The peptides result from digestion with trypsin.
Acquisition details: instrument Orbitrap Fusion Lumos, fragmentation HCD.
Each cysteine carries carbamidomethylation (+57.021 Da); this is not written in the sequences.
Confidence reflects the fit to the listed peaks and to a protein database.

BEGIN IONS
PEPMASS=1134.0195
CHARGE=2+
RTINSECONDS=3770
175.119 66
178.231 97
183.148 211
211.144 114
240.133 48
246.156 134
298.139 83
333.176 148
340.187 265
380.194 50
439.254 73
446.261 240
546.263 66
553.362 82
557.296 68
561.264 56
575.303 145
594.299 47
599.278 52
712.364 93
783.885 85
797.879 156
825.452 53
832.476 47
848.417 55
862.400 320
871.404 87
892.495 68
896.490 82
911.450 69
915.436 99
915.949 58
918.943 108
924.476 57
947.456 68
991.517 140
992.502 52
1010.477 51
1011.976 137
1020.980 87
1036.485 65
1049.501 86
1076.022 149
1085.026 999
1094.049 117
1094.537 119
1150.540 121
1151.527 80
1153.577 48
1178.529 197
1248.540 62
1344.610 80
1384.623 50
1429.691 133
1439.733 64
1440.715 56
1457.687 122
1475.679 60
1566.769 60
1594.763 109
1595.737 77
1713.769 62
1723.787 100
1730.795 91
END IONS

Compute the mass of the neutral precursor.
2266.024 Da, obtained as 2 × (m/z − 1.00728).

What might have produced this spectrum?
  PIEVCMYREPS[Phospho]LHEIGEK [99%]

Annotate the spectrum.
p-H3PO4^2+ = 1085.03; b(14)-H3PO4^2+ = 862.40; b(3) = 340.19; y(4) = 446.26; a(2) = 183.15; b(9) = 1178.53; b(13)-H3PO4^2+ = 797.88; y(3) = 333.18; y(5) = 575.30; y(9)-H3PO4 = 991.52; b(17)-H3PO4^2+ = 1011.98; b(12)-H3PO4 = 1457.69; a(9) = 1150.54; b(2) = 211.14; b(13)-H3PO4 = 1594.76; b(15)-H3PO4^2+ = 918.94; b(14)-H3PO4 = 1723.79; y(15)-H3PO4^2+ = 915.44; y(6) = 712.36; y(14)-H3PO4 = 1730.80; b(11)-H3PO4 = 1344.61; b(4) = 439.25; y(5)-H2O = 557.30; b(16)-H3PO4^2+ = 947.46; internal-YREP = 546.26; y(12)-H3PO4 = 1439.73; y(7) = 825.45; internal-LHE = 380.19

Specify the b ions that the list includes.
b2, b3, b4 and b9.

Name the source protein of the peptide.
Fibroblast growth factor 12 (Fgf12, P61329), residues 202 to 219.

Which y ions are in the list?
y3, y4, y5, y6 and y7.

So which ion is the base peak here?
The peak at m/z 1085.026 comes from p-H3PO4^2+, that is, the whole peptide after loss of phosphoric acid.